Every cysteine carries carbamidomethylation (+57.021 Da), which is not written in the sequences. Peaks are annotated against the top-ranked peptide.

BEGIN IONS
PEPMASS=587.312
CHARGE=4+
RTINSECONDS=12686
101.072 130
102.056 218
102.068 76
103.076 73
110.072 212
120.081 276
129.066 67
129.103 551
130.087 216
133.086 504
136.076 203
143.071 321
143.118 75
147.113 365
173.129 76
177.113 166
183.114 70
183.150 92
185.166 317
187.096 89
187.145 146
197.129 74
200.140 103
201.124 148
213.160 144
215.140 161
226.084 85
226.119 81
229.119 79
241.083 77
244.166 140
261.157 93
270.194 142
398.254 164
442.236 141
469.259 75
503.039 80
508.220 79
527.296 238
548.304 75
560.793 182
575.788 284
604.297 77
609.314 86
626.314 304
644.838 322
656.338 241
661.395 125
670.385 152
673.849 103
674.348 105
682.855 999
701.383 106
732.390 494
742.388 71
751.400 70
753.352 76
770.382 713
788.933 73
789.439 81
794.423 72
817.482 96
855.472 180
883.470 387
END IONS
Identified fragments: {"y_1 +K": 147.113, "y_2 +N": 261.157, "y_4 +CS": 508.220, "y_9++": 575.788, "y_10++ +T": 626.314, "y_11++ +I": 682.855, "y_12++ +V": 732.390, "y_13++ +L": 788.933, "b_2 +RL": 270.194, "b_3 +Q": 398.254, "b_4 +E": 527.296, "b_5 +E": 656.338, "b_6 +N": 770.382, "b_7 +L": 883.470, "b_7++": 442.236, "y_1-H2O": 129.103, "y_1-NH3": 130.087, "y_11-H2O++": 673.849, "y_11-NH3++": 674.348, "b_6-NH3": 753.352, "a_6": 742.388, "a_7": 855.472, "LV-CO internal": 185.166, "IT-CO internal": 187.145, "IT-H2O internal": 197.129, "LV internal": 213.160, "IT internal": 215.140, "imm Q": 101.072, "imm E": 102.056, "imm F": 120.081, "y_13++ M+1": 789.439}
Best match: RLQEENLVITPRLFECSNK, 99%
Modified residues: only the fixed ones; Chemical formula: C101H168N30O32S; Intensity explained: 64%; Cleavages seen: 12 of 18; Protein: Villin-1 (VIL1, P09327); Order not shown by the fragments: R1-L2, P11-E15, C16-S17

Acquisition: This sample is of Homo sapiens origin. The sample: material: colorectal tissue, microdissected cells (FFPE); clinical group: adenoma. Proteins were digested with trypsin. The fragmentation method was HCD.